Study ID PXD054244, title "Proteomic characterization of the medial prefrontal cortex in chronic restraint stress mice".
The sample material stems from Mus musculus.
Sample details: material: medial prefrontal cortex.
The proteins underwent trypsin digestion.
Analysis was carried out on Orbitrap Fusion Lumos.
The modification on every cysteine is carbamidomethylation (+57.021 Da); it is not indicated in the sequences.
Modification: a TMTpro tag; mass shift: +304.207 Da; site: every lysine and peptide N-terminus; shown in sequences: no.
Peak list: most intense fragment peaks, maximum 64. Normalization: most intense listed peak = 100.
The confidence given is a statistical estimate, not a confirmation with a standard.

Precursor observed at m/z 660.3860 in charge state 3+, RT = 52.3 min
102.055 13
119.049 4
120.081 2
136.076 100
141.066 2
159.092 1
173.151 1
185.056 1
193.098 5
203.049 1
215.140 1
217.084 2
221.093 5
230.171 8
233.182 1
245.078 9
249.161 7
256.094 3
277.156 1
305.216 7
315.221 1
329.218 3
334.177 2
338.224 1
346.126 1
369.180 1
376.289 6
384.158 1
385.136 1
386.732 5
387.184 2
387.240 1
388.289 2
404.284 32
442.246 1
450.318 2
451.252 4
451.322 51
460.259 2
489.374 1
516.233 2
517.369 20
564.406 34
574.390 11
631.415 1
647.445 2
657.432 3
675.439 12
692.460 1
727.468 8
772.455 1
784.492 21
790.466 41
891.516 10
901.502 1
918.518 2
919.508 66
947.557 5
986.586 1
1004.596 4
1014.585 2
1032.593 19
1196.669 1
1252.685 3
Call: VLGTDELYGYLK (very strong, 99%)
Molecular formula: C80[13C]14H149N15[15N]4O26 | Calculated monoisotopic mass: 1978.1272 Da | Intensity explained: 89% | Observed mass: 1978.136 Da | Residues whose order the peaks leave open: none
Ions assigned:
* 102.055 = imm E
* 136.076 = imm Y
* 193.098 = internal-YG-28
* 217.084 = internal-TD
* 221.093 = internal-YG
* 245.078 = internal-DE
* 249.161 = internal-LY-28
* 277.156 = internal-LY
* 305.216 = whole tag
* 334.177 = internal-LYG
* 346.126 = internal-TDE
* 376.289 = a1
* 384.158 = internal-YGY
* 404.284 = b1
* 451.322 = y1
* 489.374 = a2
* 517.369 = b2
* 564.406 = y2
* 574.390 = b3
* 647.445 = a4
* 657.432 = b4-18
* 675.439 = b4
* 727.468 = y3
* 772.455 = b5-18
* 784.492 = y4
* 790.466 = b5
* 891.516 = a6
* 901.502 = b6-18
* 919.508 = b6
* 947.557 = y5
* 1004.596 = a7
* 1014.585 = b7-18
* 1032.593 = b7
* 1252.685 = b9